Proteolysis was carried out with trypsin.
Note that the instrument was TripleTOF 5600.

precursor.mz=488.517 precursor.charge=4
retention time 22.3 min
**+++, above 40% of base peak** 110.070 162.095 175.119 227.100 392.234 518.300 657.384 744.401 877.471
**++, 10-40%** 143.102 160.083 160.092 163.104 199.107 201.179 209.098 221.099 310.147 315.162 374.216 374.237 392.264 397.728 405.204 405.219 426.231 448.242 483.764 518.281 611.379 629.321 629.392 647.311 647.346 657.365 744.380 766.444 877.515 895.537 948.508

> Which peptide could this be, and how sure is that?
(+304.21)-SPPAHTAIQPELTER (99%)

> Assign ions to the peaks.
mz,ion
175.119,y1
405.204,y3
518.300,y4
647.346,y5
744.380,y6
657.384,b4
397.728,b5^2+
448.242,b6^2+
483.764,b7^2+
629.321,y5-18
315.162,y5-18^2+
877.471,b6-18
948.508,b7-18
629.392,a4
199.107,internal-PE-28
227.100,internal-PE
310.147,internal-AHT
110.070,imm. H